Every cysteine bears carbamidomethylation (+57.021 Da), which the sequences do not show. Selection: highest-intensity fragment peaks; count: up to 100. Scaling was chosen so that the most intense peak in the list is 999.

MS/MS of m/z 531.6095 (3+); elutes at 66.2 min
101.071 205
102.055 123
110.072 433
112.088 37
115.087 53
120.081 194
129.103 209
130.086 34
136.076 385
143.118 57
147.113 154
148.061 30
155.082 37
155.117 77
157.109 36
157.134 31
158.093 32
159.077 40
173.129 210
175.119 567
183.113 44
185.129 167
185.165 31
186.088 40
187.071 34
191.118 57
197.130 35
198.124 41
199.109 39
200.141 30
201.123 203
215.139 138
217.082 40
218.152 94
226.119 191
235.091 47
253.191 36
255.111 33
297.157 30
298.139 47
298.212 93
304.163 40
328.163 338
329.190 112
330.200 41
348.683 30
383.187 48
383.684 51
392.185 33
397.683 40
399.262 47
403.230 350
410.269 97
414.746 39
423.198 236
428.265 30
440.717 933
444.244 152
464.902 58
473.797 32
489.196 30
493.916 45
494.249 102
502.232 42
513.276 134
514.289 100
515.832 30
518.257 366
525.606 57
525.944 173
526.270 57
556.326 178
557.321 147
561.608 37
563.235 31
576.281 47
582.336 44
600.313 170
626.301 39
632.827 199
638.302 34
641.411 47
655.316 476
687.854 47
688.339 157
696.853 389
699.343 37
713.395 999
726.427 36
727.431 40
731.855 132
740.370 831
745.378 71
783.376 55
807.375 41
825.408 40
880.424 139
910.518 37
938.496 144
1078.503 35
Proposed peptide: LSQLRDPQHDLDR (prob. 0.99)
Chemical formula: C66H109N23O23
Explained intensity: 60%
Bonds covered: 10 of 12
Measured neutral mass: 1591.807 Da
Ions assigned:
101.07	imm. Q
110.07	imm. H
112.09	imm. R-17
157.11	y1-18
158.09	y1-17
173.13	a2
175.12	y1
183.11	b2-18
198.12	internal-PQ-28
201.12	b2
226.12	internal-PQ
328.16	y5^2
383.19	y6-18^2
403.23	y3
440.72	y7^2
464.90	y11^3
493.92	y12^3
513.28	internal-QLRD
518.26	y4
525.61	parent-18^3
576.28	y9^2
632.83	y10^2
655.32	y5
687.85	y11-18^2
688.34	y11-17^2
696.85	y11^2
713.40	b6
731.86	y12-17^2
740.37	y12^2
783.38	y6
880.42	y7

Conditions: The origin of the sample is Homo sapiens. Recorded for this sample: method: Q Exactive, LC-MS/MS. Fragment ions were generated by HCD.